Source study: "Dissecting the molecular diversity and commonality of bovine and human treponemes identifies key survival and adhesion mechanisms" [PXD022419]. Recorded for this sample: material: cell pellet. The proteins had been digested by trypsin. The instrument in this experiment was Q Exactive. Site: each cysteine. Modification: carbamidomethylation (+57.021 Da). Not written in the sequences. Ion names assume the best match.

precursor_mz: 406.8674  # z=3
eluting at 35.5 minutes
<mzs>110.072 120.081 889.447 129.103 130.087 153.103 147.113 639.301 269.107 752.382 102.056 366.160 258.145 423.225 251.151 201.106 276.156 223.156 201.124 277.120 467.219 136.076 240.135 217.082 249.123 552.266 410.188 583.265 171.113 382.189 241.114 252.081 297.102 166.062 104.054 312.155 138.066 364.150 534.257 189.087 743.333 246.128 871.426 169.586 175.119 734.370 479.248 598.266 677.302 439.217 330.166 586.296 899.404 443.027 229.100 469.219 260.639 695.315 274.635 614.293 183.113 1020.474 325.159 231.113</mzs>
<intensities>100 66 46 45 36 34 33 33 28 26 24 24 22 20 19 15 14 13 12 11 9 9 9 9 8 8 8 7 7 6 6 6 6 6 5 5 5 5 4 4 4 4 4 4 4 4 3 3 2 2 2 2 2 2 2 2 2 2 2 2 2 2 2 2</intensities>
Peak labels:
ion	m/z
y1 +K	147.11
y2 +E	276.16
y3 +F	423.23
y4 +E	552.27
y5 +S	639.30
y6 +L	752.38
y7 +H	889.45
y8 +M	1020.47
y1-H2O	129.10
y1-NH3	130.09
y2-H2O	258.15
y4-H2O	534.26
y6-H2O	734.37
y7-H2O	871.43
b6-H2O²⁺	325.16
a2	171.11
internal LS-H2O	183.11
internal SE-CO	189.09
internal PM-CO	201.11
internal LS	201.12
internal SE	217.08
internal HL-CO	223.16
internal PM	229.10
internal MH-CO	241.11
internal EF-CO	249.12
internal HL	251.15
internal MH	269.11
internal EF	277.12
internal LSE-H2O	312.16
internal LSE	330.17
internal SEF	364.15
internal PMH	366.16
internal MHL	382.19
internal PMHL	479.25
internal PMHLSE	695.32
E immonium	102.06
M immonium	104.05
H immonium	110.07
F immonium	120.08
Interpretation: TPMHLSEFEK, 99%
Molecular formula: C54H83N13O17S | Matched intensity: 83% | Cleavages seen: 8 of 9 | Protein match: Pyruvate, phosphate dikinase (ppdK, A0A0B7GVS2) | Position in protein: 302-311 | Precursor neutral mass: 1217.580 Da | Residues the ladder does not order: T1-P2